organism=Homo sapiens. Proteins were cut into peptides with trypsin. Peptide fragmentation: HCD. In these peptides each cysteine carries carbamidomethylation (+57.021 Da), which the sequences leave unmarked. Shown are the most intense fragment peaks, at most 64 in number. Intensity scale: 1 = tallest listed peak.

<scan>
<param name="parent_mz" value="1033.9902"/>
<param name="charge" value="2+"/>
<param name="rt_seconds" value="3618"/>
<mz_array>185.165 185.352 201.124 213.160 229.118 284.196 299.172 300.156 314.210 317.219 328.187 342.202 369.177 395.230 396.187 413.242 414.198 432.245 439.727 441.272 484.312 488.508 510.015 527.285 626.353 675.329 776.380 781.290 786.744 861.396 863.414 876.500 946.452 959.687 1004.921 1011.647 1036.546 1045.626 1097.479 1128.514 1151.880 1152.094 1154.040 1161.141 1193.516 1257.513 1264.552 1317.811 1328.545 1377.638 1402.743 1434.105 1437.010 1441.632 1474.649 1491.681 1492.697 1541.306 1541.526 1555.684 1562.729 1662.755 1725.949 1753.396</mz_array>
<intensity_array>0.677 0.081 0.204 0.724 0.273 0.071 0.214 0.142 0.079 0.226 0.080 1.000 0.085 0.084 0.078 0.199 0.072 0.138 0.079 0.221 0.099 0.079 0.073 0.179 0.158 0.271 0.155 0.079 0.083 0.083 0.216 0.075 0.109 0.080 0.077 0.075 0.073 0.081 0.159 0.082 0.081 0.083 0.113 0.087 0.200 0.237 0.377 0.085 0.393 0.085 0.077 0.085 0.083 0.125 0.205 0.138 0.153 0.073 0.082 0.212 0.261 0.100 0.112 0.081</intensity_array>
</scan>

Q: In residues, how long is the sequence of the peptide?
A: 19 residues in total.

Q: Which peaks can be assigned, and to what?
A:
| m/z | ion |
|---|---|
| 317.219 | y3 |
| 432.245 | y4 |
| 675.329 | y6 |
| 776.380 | y7 |
| 863.414 | y8 |
| 1097.479 | y10 |
| 1257.513 | y11 |
| 1328.545 | y12 |
| 1441.632 | y13 |
| 1555.684 | y14 |
| 213.160 | b2 |
| 342.202 | b3 |
| 441.272 | b4 |
| 626.353 | b6 |
| 946.452 | y9-CH4SO |
| 1193.516 | y11-CH4SO |
| 1264.552 | y12-CH4SO |
| 1377.638 | y13-CH4SO |
| 1491.681 | y14-CH4SO |
| 185.165 | a2 |
| 314.210 | a3 |
| 201.124 | int VE-CO |
| 229.118 | int VE |
| 299.172 | int ANL |
| 300.156 | int EVA |
| 328.187 | int VEV |
| 414.198 | int EVAN |
| 1492.697 | y14-CH4SO iso1 |

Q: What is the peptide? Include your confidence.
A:
1. LVEVANLACSM(ox)STNEDGIK (prob. 99%)

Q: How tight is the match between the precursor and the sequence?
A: Taking 1033.9903 as the calculated m/z, the error equals -0.1 ppm.